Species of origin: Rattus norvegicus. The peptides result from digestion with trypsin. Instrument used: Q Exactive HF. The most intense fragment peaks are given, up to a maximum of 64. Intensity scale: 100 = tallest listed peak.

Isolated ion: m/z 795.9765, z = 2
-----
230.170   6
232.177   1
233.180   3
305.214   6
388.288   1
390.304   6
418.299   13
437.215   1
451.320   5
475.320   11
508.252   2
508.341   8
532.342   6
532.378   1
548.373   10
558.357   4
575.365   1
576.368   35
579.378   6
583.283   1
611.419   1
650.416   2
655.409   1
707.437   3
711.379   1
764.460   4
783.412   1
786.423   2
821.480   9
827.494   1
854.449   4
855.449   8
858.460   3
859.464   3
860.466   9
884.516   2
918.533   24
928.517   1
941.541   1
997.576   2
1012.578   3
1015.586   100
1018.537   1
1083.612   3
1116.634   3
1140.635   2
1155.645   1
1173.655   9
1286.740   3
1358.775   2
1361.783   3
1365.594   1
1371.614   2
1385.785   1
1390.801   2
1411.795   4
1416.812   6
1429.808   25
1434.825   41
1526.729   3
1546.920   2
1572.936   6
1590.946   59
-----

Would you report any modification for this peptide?
Yes, list a TMTpro tag on the N-terminus and a TMTpro tag on K12.

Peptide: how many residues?
The peptide has 12 residues.

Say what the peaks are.
451.320: y1
508.341: y2
579.378: y3
650.416: y4
707.437: y5
764.460: y6
821.480: y7
918.533: y8
1015.586: y9
1116.634: y10
1173.655: y11
418.299: b1
475.320: b2
576.368: b3
827.494: b6
884.516: b7
941.541: b8
1012.578: b9
1083.612: b10
1140.635: b11
1155.645: y11-H2O
558.357: b3-H2O
655.409: b4-H2O
390.304: a1
548.373: a3
1590.946: prec
437.215: int PPGGGA
305.214: whole tag

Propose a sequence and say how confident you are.
1) (+304.21)-LGTPPGGGAAGK(+304.21) (0.99)